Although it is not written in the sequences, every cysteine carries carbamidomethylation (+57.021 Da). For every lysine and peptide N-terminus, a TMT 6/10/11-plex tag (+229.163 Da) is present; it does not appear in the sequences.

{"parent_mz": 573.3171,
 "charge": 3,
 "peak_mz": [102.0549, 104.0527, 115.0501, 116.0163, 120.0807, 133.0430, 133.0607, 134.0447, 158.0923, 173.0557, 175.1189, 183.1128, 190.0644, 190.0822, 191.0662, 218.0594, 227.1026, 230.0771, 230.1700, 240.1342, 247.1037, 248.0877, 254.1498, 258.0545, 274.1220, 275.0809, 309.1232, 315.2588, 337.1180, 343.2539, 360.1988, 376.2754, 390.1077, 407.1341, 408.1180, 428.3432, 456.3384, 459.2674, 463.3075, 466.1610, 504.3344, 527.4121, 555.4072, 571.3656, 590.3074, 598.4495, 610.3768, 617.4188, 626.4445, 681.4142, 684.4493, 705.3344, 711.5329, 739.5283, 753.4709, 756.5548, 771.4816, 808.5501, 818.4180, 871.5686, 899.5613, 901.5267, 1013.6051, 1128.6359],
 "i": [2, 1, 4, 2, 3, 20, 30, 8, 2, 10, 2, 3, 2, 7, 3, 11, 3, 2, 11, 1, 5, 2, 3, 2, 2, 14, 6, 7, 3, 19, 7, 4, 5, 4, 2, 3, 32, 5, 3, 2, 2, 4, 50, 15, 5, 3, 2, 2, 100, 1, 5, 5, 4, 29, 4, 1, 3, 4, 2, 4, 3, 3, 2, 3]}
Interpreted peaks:
- y1 +R, 175.1189
- y4 +GAG, 360.1988
- y5 +V, 459.2674
- y6 +M, 590.3074
- y7 +D, 705.3344
- y8 +L, 818.4180
- b1 +L, 343.2539
- b2 +L, 456.3384
- b3 +D, 571.3656
- b4 +I, 684.4493
- b5 +S, 771.4816
- b7 +EL, 1013.6051
- b8 +D, 1128.6359
- y1-NH3, 158.0923
- b5-H2O, 753.4709
- a1, 315.2588
- a2, 428.3432
- Imm-E, 102.0549
- Imm-M, 104.0527
- tag ion, 230.1700
Proposed peptide: LLDISELDMVGAGR (confidence 0.99)
PTMs: only the fixed ones | Formula: C71[13C]4H129N18[15N]O24S | Calculated mass: 1716.9283 Da | Error: +0.7 ppm | Bond coverage: 11 of 13 | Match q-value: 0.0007 | From protein: Negative elongation factor A (NELFA, Q9H3P2) | Location: 256-269 | Precursor neutral mass: 1716.929 Da

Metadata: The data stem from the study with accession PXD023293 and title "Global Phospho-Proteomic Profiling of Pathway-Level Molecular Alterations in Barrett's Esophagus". The sample was prepared from Homo sapiens. Experimental condition: material: esophageal biopsy; multiplexed: Barrett's esophagus, paired adjacent normal and non-Barrett's control biopsies. Protease: trypsin. Measurements were performed with Q Exactive HF-X as the instrument. Peaks come from MaxQuant's processed lists, in which most multiply charged fragments are given as 1+.